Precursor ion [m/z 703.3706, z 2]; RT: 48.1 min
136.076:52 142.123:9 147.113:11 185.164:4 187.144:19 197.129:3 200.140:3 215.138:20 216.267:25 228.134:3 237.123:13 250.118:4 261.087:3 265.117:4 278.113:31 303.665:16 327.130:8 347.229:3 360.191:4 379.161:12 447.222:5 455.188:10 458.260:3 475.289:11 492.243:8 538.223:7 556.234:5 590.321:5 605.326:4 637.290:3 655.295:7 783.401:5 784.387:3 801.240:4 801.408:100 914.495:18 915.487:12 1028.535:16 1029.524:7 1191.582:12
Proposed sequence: LTYNLPNDQTVK (confidence 0.99)
Theoretical neutral mass: 1404.7249 Da | Precursor error: +1.2 ppm | Matched intensity: 79% | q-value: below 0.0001 | Neutral mass: 1404.727 Da
Fragment annotation:
m/z 136.076: immonium Y
m/z 147.113: y1
m/z 187.144: a2
m/z 197.129: b2-H2O
m/z 200.140: NL-CO internal
m/z 215.138: b2
m/z 228.134: NL internal
m/z 237.123: TY-CO internal
m/z 250.118: YN-CO internal
m/z 265.117: TY internal
m/z 278.113: YN internal
m/z 327.130: PND internal
m/z 347.229: y3
m/z 360.191: b3-H2O
m/z 379.161: TYN internal
m/z 455.188: PNDQ internal
m/z 458.260: y4-NH3
m/z 475.289: y4
m/z 492.243: b4
m/z 556.234: PNDQT internal
m/z 590.321: y5
m/z 605.326: b5
m/z 783.401: y7-H2O
m/z 784.387: y7-NH3
m/z 801.408: y7
m/z 914.495: y8
m/z 1028.535: y9
m/z 1191.582: y10

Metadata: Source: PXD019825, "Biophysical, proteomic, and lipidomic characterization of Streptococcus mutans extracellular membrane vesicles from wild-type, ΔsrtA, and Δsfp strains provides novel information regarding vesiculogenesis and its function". The sample was taken from Streptococcus mutans serotype C. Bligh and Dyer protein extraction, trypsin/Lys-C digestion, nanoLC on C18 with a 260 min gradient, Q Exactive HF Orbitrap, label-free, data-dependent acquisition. The sample: material: cytoplasmic membrane; medium: Terleckyj defined medium; genotype: wild type. Digestion protease: trypsin. Acquisition was done on Q Exactive HF.